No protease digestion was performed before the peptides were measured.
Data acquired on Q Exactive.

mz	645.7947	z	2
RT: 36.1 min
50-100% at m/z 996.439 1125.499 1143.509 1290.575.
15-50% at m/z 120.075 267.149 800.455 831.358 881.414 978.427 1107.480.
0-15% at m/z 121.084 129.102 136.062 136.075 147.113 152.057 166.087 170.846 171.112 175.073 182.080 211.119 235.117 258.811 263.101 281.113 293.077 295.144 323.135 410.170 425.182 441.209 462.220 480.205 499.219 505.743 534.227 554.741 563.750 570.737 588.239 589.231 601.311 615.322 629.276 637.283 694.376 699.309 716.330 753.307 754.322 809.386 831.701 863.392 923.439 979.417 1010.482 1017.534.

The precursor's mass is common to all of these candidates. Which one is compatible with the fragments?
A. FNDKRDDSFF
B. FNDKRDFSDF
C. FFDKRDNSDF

Choice C, FFDKRDNSDF.

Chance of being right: 99%
Peak labels: 166.087 [y1 +F], 281.113 [y2 +D], 753.307 [y6], 881.414 [y7 +K], 441.209 [y7++], 996.439 [y8 +D], 1143.509 [y9 +F], 295.144 [b2 +FF], 410.170 [b3 +D], 694.376 [b5 +KR], 809.386 [b6 +D], 923.439 [b7 +N], 462.220 [b7++], 1010.482 [b8 +S], 505.743 [b8++], 1125.499 [b9 +D], 263.101 [y2-H2O], 863.392 [y7-H2O], 978.427 [y8-H2O], 979.417 [y8-NH3], 563.750 [y9-NH3++], 1107.480 [b9-H2O], 554.741 [b9-NH3++], 267.149 [a2], 637.283 [precursor-NH3++], 1290.575 [precursor]